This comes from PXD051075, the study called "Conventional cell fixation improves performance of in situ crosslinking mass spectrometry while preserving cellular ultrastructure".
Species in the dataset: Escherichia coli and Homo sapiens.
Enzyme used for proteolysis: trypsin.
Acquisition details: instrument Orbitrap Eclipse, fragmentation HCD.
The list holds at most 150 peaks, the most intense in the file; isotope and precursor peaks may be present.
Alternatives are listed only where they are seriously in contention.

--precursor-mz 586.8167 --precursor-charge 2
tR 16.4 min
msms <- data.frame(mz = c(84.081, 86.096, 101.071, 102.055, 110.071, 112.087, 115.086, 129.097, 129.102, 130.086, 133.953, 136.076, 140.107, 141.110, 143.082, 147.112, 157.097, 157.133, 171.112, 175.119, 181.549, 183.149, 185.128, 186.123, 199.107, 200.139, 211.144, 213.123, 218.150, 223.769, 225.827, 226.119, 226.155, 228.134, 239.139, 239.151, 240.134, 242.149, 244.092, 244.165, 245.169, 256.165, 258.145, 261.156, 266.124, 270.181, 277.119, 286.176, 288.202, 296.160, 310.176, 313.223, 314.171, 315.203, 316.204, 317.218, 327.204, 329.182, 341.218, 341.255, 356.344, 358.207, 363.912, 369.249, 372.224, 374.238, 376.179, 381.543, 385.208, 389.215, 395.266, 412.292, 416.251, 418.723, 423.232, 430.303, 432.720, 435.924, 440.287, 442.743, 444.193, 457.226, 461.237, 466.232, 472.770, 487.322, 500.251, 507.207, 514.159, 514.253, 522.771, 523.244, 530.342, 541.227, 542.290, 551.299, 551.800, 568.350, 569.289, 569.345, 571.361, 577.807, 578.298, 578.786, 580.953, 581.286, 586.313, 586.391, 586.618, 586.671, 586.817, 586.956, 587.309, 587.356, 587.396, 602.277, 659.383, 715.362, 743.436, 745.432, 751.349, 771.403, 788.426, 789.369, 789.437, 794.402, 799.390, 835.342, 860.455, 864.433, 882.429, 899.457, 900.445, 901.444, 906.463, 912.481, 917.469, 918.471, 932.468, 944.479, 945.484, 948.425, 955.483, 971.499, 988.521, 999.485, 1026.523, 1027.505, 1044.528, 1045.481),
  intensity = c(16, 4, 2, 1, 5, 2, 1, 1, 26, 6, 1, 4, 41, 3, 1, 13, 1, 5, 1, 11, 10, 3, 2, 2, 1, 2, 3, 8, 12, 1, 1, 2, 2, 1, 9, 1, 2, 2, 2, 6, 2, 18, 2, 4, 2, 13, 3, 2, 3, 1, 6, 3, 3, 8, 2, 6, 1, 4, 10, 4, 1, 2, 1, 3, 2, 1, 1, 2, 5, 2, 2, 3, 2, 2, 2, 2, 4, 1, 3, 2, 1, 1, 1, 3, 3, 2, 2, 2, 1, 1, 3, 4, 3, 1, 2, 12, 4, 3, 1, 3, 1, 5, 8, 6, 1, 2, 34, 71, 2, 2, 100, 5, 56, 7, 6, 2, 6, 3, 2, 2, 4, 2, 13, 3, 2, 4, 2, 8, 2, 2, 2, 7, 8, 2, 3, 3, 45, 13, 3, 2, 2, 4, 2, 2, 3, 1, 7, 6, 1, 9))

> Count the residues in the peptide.
It contains 9 residues.

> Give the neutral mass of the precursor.
Computed: 1171.619 Da. Method: (m/z − 1.00728) × 2.

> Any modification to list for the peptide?
Yes, propionylation on K2.

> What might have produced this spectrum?
AK(prop)EEERLNK, fairly high

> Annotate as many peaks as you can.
[(586.817, "p 2+"), (917.469, "y7"), (129.102, "y1-H2O"), (256.165, "b2"), (84.081, "imm K-NH3"), (147.112, "y1"), (918.471, "y7 isotope"), (788.426, "y6"), (551.299, "y8 2+"), (239.139, "b2-NH3"), (578.298, "p-NH3 2+"), (900.445, "y7-NH3"), (1026.523, "b8"), (899.457, "y7-H2O"), (130.086, "y1-NH3"), (659.383, "y5"), (385.208, "b3"), (577.807, "p-H2O 2+"), (261.156, "y2"), (551.800, "y8 2+ isotope"), (86.096, "imm L/I"), (912.481, "b7"), (530.342, "y4"), (542.290, "y8-H2O 2+"), (112.087, "imm R-NH3"), (771.403, "y6-NH3"), (901.444, "y7-NH3 isotope"), (799.390, "b6"), (514.253, "b4"), (374.238, "y3"), (102.055, "imm E")]